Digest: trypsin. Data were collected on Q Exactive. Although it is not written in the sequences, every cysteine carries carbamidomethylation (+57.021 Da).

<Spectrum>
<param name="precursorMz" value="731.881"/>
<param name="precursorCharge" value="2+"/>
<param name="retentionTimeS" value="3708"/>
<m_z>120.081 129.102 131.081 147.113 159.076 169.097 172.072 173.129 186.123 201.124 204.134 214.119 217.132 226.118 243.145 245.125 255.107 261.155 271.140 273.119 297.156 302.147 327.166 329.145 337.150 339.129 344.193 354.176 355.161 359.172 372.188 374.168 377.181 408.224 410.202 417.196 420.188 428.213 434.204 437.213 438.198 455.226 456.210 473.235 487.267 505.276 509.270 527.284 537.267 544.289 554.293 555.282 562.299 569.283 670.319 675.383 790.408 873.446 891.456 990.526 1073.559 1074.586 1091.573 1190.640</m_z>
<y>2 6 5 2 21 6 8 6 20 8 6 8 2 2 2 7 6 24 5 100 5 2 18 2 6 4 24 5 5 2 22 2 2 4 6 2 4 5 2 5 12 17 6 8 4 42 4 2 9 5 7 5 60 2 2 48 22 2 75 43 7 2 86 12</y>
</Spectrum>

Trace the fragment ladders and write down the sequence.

Precursor m/z 731.881 at 2+ works out to 1461.747 Da neutral mass.

Start at 19.018 (water plus a proton) and follow the y series from the C-terminus:
y1 147.113: +128.095 = K
y2 204.134: +57.021 = G
y3 261.155: +57.021 = G
y4 408.224: +147.069 = F
y5 505.276: +97.052 = P
y6 562.299: +57.023 = G
y7 675.383: +113.084 = L/I
y8 790.408: +115.025 = D
y9 891.456: +101.048 = T
y10 990.526: +99.070 = V
y11 1091.573: +101.047 = T
y12 1190.640: +99.067 = V
Step from the last y ion to MH+: 272.11 = a stretch that the mass alone does not identify

Series: b; read from: N-terminus; start: a proton (1.007):
b2 159.076: +158.069 = a gap, perhaps A + S, or G + T
b3 273.119: +114.043 = N
b4 372.188: +99.069 = V
b5 473.235: +101.047 = T

Combined: <gap 158.069>NVTVTDLGPFGGK. These steps give only the mass of each gap. Read L as L or I.

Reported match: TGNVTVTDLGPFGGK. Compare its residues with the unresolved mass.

- TG: calculated 158.069, observed 158.069
The peptide's calculated mass is 1461.746 Da.

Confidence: 99%
Peak annotations: Imm-F at 120.081, y1-18 at 129.102, a2 at 131.081, y1 at 147.113, b2 at 159.076, internal GN at 172.072, internal VT-28 at 173.129, y2-18 at 186.123, internal VT at 201.124, y2 at 204.134, internal NV at 214.119, y3-18 at 243.145, a3 at 245.125, b3-18 at 255.107, y3 at 261.155, internal GNV at 271.140, b3 at 273.119, a4 at 344.193, b4-18 at 354.176, b4-17 at 355.161, internal GPFG at 359.172, b4 at 372.188, y4 at 408.224, internal TVTD at 417.196, b5-18 at 455.226, b5-17 at 456.210, b5 at 473.235, y5 at 505.276, b6-18 at 554.293, b6-17 at 555.282, y6 at 562.299, y7 at 675.383, y8 at 790.408, y9-18 at 873.446, y9 at 891.456, y10 at 990.526, y11-18 at 1073.559, y11 at 1091.573, y12 at 1190.640